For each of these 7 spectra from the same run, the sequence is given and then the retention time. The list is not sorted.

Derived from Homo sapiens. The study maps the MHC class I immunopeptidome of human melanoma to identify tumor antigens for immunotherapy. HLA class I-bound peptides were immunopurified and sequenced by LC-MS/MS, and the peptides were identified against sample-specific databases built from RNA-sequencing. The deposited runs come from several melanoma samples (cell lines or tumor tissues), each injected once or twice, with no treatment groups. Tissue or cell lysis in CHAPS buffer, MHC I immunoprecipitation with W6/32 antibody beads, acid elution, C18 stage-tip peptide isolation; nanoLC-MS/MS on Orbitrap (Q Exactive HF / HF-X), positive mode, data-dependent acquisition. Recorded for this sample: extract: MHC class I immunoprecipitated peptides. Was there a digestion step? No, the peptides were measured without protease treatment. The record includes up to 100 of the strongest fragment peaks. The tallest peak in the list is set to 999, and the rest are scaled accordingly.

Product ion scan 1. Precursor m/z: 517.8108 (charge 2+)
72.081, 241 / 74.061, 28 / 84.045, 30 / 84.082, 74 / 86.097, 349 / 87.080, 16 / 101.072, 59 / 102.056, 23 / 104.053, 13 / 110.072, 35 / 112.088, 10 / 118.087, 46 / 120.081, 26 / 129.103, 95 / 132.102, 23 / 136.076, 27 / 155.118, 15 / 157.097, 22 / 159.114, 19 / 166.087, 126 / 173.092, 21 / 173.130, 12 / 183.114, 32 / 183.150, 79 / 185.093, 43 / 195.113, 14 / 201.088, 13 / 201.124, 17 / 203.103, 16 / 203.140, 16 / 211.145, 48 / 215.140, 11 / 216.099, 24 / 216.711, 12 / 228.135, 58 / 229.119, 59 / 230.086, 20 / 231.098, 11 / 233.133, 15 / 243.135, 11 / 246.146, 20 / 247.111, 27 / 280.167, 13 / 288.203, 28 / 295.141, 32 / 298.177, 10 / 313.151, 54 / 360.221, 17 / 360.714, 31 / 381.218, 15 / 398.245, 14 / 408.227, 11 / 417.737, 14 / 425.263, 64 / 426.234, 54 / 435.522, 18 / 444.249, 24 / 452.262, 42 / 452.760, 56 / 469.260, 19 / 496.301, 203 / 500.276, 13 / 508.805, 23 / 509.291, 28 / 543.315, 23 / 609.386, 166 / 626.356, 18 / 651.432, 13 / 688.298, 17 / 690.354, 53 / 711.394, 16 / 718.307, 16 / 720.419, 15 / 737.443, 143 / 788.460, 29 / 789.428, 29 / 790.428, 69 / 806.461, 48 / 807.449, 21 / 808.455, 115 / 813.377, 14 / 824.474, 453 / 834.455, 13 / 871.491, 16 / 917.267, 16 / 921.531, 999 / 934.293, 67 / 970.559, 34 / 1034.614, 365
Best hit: LPSQLAHRL [0.99]
Annotation: 84.045: imm Q-NH3, 86.097: imm L/I, 101.072: imm Q, 110.072: imm H, 112.088: imm R-NH3, 132.102: y1, 157.097: internal-PS-CO, 183.150: a2, 185.093: internal-PS, 211.145: b2, 216.099: internal-SQ, 280.167: b3-H2O, 288.203: y2, 295.141: internal-PSQ-H2O, 298.177: b3, 313.151: internal-PSQ, 360.714: y6-NH3 2+, 408.227: b4-H2O, 425.263: y3, 426.234: b4, 452.262: b8 2+, 452.760: y8-NH3 2+, 496.301: y4, 508.805: p-H2O 2+, 509.291: p-NH3 2+, 609.386: y5, 720.419: y6-NH3, 737.443: y6, 806.461: y7-H2O, 807.449: y7-NH3, 824.474: y7, 921.531: y8, 1034.614: p
Recorded at 47.7 min

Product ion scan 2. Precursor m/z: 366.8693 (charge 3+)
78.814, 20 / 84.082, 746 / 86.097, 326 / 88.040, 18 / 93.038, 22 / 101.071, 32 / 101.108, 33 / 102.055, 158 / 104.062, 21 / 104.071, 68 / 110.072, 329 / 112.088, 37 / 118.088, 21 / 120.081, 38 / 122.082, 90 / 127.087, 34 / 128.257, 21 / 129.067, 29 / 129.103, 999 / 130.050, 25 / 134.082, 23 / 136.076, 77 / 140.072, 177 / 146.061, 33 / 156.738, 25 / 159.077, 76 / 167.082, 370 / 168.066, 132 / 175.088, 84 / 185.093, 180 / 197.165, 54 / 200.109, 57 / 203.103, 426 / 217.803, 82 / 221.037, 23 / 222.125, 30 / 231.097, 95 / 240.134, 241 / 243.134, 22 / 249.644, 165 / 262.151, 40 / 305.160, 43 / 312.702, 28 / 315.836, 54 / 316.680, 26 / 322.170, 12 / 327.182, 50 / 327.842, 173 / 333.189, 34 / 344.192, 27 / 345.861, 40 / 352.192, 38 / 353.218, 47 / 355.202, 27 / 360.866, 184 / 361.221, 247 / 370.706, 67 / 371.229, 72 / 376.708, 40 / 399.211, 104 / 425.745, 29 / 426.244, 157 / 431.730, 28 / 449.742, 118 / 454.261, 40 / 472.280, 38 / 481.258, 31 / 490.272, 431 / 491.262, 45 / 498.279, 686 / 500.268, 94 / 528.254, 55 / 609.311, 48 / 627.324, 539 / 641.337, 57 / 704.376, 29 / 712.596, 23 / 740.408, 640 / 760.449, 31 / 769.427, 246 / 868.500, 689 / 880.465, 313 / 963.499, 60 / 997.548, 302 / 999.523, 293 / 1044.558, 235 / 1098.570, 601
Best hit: TEKLEHRSV [0.99]
Annotation: 84.082: imm K-NH3, 86.097: imm L/I, 101.108: imm K, 102.055: imm E, 110.072: imm H, 112.088: imm R-NH3, 118.088: y1, 203.103: a2, 231.097: b2, 243.134: internal-LE, 249.644: y4 2+, 305.160: y5-H2O 2+, 333.189: y8 3+, 344.192: y3-NH3, 353.218: internal-EKL-H2O, 360.866: p-H2O 3+, 361.221: y3, 370.706: y6 2+, 371.229: internal-EKL, 425.745: y7-H2O 2+, 426.244: y7-NH3 2+, 454.261: b4-H2O, 472.280: b4, 481.258: y4-NH3, 490.272: y8-H2O 2+, 491.262: b8 2+, 498.279: y4, 609.311: y5-H2O, 627.324: y5, 740.408: y6, 868.500: y7, 963.499: b8-H2O, 997.548: y8
Recorded at 17.4 min

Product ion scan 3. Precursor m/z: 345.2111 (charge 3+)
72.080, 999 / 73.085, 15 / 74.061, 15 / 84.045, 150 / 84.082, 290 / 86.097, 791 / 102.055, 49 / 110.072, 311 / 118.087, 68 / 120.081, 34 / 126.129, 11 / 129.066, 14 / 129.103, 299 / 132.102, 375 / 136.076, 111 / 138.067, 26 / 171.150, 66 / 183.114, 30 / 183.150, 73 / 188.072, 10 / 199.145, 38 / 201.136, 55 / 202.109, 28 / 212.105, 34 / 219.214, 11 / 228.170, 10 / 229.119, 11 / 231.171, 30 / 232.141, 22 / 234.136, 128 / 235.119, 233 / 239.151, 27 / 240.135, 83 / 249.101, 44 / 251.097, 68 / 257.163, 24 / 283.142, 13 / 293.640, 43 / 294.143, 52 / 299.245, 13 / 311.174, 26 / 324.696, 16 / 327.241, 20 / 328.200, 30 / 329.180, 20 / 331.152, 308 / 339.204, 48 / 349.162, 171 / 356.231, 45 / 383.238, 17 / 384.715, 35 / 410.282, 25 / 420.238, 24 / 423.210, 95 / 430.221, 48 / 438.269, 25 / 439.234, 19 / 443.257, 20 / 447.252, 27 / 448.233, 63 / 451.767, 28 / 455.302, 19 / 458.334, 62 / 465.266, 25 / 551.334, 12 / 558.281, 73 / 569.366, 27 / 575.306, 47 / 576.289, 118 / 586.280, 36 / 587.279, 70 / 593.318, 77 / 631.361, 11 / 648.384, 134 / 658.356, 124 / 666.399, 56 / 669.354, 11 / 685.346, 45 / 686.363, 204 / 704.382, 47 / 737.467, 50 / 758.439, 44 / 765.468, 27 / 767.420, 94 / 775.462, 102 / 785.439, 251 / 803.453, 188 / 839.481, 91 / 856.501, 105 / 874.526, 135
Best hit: HPNVQKVVL [0.99]
Annotation: 72.080: imm V, 84.045: imm Q-NH3, 84.082: imm K-NH3, 86.097: imm L/I, 110.072: imm H, 132.102: y1, 171.150: internal-VV-CO, 199.145: internal-VV, 212.105: internal-PN, 228.170: internal-KV, 231.171: y2, 235.119: b2, 257.163: internal-QK, 311.174: internal-PNV, 327.241: internal-KVV, 331.152: b3-H2O, 339.204: p-H2O 3+, 349.162: b3, 356.231: internal-VQK, 420.238: a4, 430.221: b4-H2O, 448.233: b4, 451.767: b8 2+, 455.302: internal-VQKV, 458.334: y4, 558.281: b5-H2O, 569.366: y5-NH3, 576.289: b5, 704.382: b6, 775.462: a7, 785.439: b7-H2O, 803.453: b7
Recorded at 43.6 min

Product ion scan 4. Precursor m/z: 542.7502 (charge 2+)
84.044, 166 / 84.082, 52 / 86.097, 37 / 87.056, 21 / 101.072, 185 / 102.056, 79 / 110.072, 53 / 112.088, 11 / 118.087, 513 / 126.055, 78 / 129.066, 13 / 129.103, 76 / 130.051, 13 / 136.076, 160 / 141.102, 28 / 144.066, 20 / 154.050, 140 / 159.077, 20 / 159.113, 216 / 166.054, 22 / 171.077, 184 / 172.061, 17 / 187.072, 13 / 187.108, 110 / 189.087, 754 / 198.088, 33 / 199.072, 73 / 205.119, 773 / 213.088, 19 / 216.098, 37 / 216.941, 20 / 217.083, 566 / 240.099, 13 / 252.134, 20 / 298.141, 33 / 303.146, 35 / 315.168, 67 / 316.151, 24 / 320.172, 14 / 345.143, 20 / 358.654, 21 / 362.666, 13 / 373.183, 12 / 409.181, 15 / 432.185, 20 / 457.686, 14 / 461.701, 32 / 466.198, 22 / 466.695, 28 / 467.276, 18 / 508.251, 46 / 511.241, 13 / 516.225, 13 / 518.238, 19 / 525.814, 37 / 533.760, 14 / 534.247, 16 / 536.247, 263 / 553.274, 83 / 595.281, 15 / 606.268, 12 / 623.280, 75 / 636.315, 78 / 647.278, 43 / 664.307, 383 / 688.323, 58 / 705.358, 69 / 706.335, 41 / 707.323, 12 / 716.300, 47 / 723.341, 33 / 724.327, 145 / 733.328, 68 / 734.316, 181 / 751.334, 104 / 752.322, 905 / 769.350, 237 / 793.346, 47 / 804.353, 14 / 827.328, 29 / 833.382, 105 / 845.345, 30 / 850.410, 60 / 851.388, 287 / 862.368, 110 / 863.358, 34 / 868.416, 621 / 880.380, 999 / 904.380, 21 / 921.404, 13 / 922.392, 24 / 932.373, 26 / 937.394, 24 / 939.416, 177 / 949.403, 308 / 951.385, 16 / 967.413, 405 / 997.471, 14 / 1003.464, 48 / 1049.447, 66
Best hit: SEYRSEQSV [0.99]
Annotation: 84.044: imm E-H2O, 101.072: imm Q, 102.056: imm E, 112.088: imm R-NH3, 118.087: y1, 136.076: imm Y, 187.108: y2-H2O, 189.087: a2, 198.088: internal-QS-H2O, 199.072: b2-H2O, 205.119: y2, 216.098: internal-QS, 217.083: b2, 315.168: y3-H2O, 316.151: y3-NH3, 320.172: internal-YR, 345.143: internal-SEQ, 373.183: internal-RSE, 432.185: b7-NH3 2+, 508.251: a4, 518.238: b4-H2O, 536.247: b4, 595.281: a5, 623.280: b5, 688.323: y6-NH3, 705.358: y6, 724.327: a6, 734.316: b6-H2O, 752.322: b6, 850.410: y7-H2O, 851.388: y7-NH3, 862.368: b7-H2O, 863.358: b7-NH3, 868.416: y7, 880.380: b7, 939.416: a8, 949.403: b8-H2O, 967.413: b8
Recorded at 25.0 min

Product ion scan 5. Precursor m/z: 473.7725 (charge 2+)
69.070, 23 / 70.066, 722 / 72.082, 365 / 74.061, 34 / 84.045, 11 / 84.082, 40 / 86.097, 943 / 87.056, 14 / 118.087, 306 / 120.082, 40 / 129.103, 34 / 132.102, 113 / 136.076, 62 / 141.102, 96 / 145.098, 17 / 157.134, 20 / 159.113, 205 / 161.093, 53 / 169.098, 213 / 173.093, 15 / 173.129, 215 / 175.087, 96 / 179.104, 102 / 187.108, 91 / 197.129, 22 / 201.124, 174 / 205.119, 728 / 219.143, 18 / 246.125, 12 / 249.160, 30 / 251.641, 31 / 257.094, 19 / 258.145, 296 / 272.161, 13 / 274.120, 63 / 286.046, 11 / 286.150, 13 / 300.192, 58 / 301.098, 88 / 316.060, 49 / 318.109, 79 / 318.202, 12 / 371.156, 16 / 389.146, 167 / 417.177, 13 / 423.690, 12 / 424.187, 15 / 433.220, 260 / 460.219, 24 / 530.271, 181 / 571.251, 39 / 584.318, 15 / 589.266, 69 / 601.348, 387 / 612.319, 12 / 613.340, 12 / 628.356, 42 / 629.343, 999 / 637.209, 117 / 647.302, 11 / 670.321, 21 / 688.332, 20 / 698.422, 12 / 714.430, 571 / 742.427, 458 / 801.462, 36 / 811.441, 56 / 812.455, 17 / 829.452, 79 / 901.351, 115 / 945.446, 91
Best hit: REFPVISV [0.99]
Annotation: 70.066: imm P, 72.082: imm V, 84.045: imm E-H2O, 86.097: imm L/I, 118.087: y1, 120.082: imm F, 173.129: internal-IS-CO, 187.108: y2-H2O, 197.129: internal-PV, 201.124: internal-IS, 205.119: y2, 286.150: b2, 300.192: y3-H2O, 318.202: y3, 433.220: b3, 530.271: b4, 601.348: a5, 612.319: b5-NH3, 629.343: b5, 714.430: a6, 742.427: b6, 801.462: a7, 811.441: b7-H2O, 829.452: b7
Recorded at 73.2 min

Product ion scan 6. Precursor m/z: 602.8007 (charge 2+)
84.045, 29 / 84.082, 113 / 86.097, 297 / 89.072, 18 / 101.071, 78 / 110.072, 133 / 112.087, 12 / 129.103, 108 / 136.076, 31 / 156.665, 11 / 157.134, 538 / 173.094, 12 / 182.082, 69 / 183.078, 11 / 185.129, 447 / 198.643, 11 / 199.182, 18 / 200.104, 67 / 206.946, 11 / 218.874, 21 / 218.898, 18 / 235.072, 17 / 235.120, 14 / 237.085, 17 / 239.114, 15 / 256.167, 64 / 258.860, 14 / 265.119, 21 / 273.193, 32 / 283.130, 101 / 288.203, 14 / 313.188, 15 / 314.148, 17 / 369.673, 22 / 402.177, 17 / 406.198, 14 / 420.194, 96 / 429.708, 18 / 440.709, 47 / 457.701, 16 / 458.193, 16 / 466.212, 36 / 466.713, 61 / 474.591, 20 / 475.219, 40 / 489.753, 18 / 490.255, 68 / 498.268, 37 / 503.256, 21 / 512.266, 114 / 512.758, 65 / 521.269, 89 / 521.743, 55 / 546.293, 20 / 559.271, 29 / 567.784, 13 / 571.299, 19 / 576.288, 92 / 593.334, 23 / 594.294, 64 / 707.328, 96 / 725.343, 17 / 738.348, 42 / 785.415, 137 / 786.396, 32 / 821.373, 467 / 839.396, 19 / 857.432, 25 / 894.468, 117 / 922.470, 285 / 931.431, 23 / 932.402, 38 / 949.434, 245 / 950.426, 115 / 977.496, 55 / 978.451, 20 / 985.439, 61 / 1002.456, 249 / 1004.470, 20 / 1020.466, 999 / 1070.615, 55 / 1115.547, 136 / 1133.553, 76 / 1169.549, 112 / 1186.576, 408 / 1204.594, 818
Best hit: ALAQNMRHTY [0.99]
Annotation: 84.045: imm Q-NH3, 86.097: imm L/I, 101.071: imm Q, 110.072: imm H, 112.087: imm R-NH3, 136.076: imm Y, 157.134: a2, 182.082: y1, 185.129: b2, 200.104: internal-AQ, 239.114: internal-HT, 256.167: b3, 265.119: y2-H2O, 283.130: y2, 313.188: internal-LAQ, 314.148: internal-AQN, 402.177: y3-H2O, 420.194: y3, 466.212: y7-H2O 2+, 466.713: y7-NH3 2+, 475.219: y7 2+, 498.268: b5, 503.256: b9-H2O 2+, 512.266: b9 2+, 559.271: y4-NH3, 576.288: y4, 594.294: p-NH3 2+, 707.328: y5, 785.415: b7, 821.373: y6, 922.470: b8, 931.431: y7-H2O, 932.402: y7-NH3, 949.434: y7, 1002.456: y8-H2O, 1020.466: y8, 1115.547: y9-H2O, 1133.553: y9, 1204.594: p
Recorded at 32.6 min

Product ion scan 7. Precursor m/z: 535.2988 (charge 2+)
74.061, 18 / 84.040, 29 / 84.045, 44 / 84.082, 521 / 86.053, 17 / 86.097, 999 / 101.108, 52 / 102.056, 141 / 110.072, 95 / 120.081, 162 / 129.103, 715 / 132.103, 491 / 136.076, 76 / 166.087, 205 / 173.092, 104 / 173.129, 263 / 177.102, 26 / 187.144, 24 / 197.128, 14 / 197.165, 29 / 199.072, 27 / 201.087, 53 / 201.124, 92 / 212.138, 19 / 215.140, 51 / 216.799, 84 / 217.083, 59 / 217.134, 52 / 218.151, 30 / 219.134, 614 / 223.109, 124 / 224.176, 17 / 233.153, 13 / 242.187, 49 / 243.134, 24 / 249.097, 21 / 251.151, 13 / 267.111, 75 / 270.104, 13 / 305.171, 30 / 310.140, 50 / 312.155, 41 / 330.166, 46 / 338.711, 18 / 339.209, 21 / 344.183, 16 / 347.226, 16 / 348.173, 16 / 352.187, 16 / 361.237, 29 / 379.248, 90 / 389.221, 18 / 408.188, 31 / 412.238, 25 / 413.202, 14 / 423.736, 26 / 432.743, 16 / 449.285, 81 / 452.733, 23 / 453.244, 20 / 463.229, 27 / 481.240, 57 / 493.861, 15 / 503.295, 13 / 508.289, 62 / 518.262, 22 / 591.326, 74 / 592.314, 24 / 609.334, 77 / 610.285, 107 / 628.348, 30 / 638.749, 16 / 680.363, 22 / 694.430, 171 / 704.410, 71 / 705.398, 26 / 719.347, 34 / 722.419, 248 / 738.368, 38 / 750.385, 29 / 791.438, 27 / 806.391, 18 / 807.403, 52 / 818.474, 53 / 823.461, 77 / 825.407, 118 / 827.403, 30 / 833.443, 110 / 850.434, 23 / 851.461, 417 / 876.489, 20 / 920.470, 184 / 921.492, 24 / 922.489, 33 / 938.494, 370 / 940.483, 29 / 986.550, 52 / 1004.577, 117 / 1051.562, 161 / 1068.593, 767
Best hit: KIHETIESI [0.99]
Annotation: 74.061: imm T, 84.045: imm E-H2O, 84.082: imm K-NH3, 86.097: imm L/I, 101.108: a1, 102.056: imm E, 110.072: imm H, 132.103: y1, 187.144: internal-TI-CO, 197.128: internal-TI-H2O, 199.072: internal-ES-H2O, 201.124: y2-H2O, 215.140: internal-TI, 217.083: internal-ES, 219.134: y2, 224.176: b2-H2O, 242.187: b2, 243.134: internal-IE, 249.097: internal-HE-H2O, 251.151: internal-IH, 267.111: internal-HE, 305.171: b5 2+, 330.166: y3-H2O, 344.183: internal-ETI, 348.173: y3, 361.237: b3-H2O, 379.248: b3, 481.240: internal-IHET, 508.289: b4, 591.326: b5-H2O, 592.314: b5-NH3, 609.334: b5, 694.430: a6, 704.410: b6-H2O, 705.398: b6-NH3, 722.419: b6, 833.443: b7-H2O, 851.461: b7, 938.494: b8
Recorded at 42.9 min